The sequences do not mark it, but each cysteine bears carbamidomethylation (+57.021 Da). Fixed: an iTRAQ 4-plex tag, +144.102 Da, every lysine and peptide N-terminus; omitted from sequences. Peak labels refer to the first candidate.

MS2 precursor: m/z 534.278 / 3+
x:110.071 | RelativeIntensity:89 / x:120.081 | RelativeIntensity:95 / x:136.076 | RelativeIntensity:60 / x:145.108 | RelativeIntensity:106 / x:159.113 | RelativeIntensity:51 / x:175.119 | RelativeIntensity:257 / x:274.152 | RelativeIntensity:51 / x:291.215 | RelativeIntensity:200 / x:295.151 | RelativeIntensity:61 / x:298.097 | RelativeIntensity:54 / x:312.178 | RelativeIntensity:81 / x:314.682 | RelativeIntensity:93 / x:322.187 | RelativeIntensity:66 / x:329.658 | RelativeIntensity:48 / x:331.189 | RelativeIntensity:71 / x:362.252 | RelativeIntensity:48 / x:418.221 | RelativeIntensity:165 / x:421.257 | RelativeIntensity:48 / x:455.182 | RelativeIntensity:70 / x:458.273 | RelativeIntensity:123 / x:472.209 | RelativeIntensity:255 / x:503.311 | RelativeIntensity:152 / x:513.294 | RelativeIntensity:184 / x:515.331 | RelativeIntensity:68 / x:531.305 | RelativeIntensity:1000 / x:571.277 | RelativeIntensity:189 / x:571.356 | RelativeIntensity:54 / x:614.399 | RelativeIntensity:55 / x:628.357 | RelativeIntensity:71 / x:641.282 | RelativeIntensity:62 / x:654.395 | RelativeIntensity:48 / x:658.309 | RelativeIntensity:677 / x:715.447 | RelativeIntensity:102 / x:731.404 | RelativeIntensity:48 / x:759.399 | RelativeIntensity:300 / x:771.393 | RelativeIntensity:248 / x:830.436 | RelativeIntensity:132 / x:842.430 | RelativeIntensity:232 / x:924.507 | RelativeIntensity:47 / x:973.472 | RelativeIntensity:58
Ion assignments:
  175.119 y1
  312.178 y2
  472.209 y3
  571.277 y4
  658.309 y5
  329.658 y5 2+
  771.393 y6
  842.430 y7
  973.472 y8
  331.189 b1
  418.221 b2
  531.305 b3
  628.357 b4
  759.399 b5
  830.436 b6
  295.151 y2-NH3
  455.182 y3-NH3
  641.282 y5-NH3
  513.294 b3-H2O
  503.311 a3
  731.404 a5
  298.097 CH internal
  110.071 imm H
  145.108 tag ion
Best hit: WSLPMALSVCHR 99%
Elemental formula: C68[13C]3H113N20[15N]O17S2; Backbone bonds with an ion: 11 of 11; Stretches of unproven order: none

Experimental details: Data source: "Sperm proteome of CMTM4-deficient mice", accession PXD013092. In terms of species, the sample is from Mus musculus. Sample details: material: sperm; itraq mix: Cmtm4 knockout and wild type. Protease used: trypsin. Source instrument: Q Exactive.